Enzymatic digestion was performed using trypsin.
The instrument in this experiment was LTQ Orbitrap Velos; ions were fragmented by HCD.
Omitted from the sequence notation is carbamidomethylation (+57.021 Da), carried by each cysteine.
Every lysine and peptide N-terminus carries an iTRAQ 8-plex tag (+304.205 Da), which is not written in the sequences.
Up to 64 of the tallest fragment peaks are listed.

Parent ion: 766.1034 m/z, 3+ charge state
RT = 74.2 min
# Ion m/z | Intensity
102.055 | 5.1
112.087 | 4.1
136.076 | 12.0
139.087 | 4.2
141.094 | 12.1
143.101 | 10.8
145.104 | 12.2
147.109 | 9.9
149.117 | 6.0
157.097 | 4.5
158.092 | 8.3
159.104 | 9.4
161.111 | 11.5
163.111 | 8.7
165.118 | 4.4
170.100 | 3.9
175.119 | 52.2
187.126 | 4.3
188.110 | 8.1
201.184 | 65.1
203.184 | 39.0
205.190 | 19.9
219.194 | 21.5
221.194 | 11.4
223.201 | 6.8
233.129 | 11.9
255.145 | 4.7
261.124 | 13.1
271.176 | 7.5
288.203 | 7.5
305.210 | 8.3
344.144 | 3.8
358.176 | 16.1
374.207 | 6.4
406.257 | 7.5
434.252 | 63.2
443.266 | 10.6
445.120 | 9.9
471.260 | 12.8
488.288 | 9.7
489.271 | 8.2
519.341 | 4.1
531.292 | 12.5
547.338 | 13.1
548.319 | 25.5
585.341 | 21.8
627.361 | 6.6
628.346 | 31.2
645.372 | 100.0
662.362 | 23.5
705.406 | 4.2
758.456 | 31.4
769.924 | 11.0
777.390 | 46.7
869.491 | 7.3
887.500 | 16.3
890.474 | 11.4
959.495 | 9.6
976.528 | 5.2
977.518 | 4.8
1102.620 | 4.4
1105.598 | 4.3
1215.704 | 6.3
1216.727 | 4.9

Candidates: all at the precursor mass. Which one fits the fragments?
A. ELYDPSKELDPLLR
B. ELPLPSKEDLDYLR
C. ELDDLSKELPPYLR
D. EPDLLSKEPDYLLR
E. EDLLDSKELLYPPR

C, sequence ELDDLSKELPPYLR. b and y ions matched in the spectrum: 4 for A, 4 for B, 14 for C, 4 for D and 10 for E.

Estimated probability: 99%
Peak assignments:
E immonium: 102.06
R-NH3 immonium: 112.09
Y immonium: 136.08
y1-NH3: 158.09
y1: 175.12
int. PY-CO: 233.13
int. PY: 261.12
y2-NH3: 271.18
y2: 288.20
cleaved tag: 305.21
int. LDD: 344.14
int. PPY: 358.18
int. PYL: 374.21
a1: 406.26
b1: 434.25
int. LPPY: 471.26
a2: 519.34
y4-NH3: 531.29
b2: 547.34
y4: 548.32
y5-NH3: 628.35
y5: 645.37
b3: 662.36
b7^2: 705.41
y6: 758.46
b8^2: 769.92
b4: 777.39
y7-H2O: 869.49
y7: 887.50
b5: 890.47
b6-H2O: 959.50
b6: 977.52